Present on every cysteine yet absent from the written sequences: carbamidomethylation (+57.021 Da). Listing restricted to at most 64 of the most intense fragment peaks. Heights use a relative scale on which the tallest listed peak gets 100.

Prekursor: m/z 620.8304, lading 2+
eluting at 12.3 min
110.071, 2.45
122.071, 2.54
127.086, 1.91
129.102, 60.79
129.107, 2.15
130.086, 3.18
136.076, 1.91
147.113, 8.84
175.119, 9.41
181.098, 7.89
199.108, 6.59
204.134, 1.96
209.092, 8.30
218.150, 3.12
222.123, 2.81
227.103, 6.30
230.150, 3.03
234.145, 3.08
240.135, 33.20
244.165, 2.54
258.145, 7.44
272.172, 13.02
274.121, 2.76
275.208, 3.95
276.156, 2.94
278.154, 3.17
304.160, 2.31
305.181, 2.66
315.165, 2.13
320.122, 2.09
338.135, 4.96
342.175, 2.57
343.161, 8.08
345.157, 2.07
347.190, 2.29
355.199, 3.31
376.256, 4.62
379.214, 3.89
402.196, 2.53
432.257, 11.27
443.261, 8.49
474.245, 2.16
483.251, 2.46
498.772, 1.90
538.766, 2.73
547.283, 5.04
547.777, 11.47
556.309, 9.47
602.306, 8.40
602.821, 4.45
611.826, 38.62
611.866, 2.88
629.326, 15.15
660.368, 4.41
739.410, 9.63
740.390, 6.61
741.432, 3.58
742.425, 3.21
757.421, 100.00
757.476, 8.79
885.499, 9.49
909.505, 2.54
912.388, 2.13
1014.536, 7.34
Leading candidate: EPEKPIDREK [99%]
Elemental formula: C53H89N15O19
Monoisotopic mass: 1239.6459 Da
Mass error: +0.3 ppm
Explained intensity: 61%
Backbone bonds with an ion: 9 of 9
Protein match: Histone deacetylase complex subunit SAP18 (SAP18, O00422)
Position in protein: 15-24
Protein's organism: Homo sapiens
Residues whose order the peaks leave open: none
Fragment ions:
y1 +K: 147.113
y2 +E: 276.156
y3 +R: 432.257
y4 +D: 547.283
y5 +I: 660.368
y6 +P: 757.421
y6++: 379.214
y7++ +K: 443.261
y9++ +PE: 556.309
b2 +EP: 227.103
b9++: 547.777
y1-H2O: 129.102
y1-NH3: 130.086
y2-H2O: 258.145
y6-H2O: 739.410
y6-NH3: 740.390
y8-H2O++: 498.772
b2-H2O: 209.092
b3-H2O: 338.135
a2: 199.108
p-H2O++: 611.826
internal PEK: 355.199

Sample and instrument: Sample origin: Homo sapiens. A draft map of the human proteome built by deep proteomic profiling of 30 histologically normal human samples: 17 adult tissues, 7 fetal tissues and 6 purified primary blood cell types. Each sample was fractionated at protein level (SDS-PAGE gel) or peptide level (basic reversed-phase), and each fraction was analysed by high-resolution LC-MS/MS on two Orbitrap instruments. Sample conditions: clinical group: histologically normal; time: adult; material: retina; extract: SDS-PAGE gel protein fractionation; method: gel fractionation, LTQ Orbitrap Elite; fraction: 20. Digestion protease: trypsin. Fragmentation method: HCD.